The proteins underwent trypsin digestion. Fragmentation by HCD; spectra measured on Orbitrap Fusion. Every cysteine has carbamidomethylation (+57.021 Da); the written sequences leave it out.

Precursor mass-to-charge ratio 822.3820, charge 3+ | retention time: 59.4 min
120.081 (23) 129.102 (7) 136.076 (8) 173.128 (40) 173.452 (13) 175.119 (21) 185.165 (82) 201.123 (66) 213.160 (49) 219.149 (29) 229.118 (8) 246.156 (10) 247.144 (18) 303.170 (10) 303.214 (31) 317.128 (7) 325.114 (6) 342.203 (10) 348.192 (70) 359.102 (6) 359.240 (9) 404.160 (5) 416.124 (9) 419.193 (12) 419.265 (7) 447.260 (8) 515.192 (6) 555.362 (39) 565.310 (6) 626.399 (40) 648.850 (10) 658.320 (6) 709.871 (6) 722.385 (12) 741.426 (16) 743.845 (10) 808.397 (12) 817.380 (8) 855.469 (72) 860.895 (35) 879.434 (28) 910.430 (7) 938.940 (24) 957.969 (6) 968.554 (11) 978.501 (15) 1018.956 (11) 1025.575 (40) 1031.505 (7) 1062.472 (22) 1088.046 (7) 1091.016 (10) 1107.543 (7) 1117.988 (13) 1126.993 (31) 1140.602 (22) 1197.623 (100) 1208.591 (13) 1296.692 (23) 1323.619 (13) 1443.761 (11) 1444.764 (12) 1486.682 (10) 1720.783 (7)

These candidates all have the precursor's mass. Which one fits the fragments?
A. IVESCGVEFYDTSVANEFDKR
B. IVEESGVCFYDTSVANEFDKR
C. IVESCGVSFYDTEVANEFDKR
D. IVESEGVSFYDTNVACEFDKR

Selected: C, IVESCGVSFYDTEVANEFDKR.

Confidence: high
Matched peaks:
- imm(F), 120.081
- imm(Y), 136.076
- y1, 175.119
- a2, 185.165
- b2, 213.160
- y2, 303.214
- internal CGV, 317.128
- b3, 342.203
- internal SCGV, 404.160
- y4, 565.310
- y12++, 743.845
- y6, 808.397
- y13++, 817.380
- y14++, 860.895
- y7, 879.434
- y15++, 910.430
- y16++, 938.940
- y8, 978.501
- y17++, 1018.956
- y18++, 1062.472
- y9, 1107.543
- y19-H2O++, 1117.988
- y19++, 1126.993
- y10, 1208.591
- y11, 1323.619
- y12, 1486.682
- y14, 1720.783
Probably mixed in: TVFVGDGINDAPVLAR, 2+, precursor 822.44. Ions: b2 201.123, y2 246.156, b3 348.192, y3 359.240, b4 447.260, y5 555.362, y6 626.399, y7 741.426, y8 855.469, y9 968.554, y10 1025.575, y11 1140.602, y12 1197.623, y13 1296.692, y14 1443.761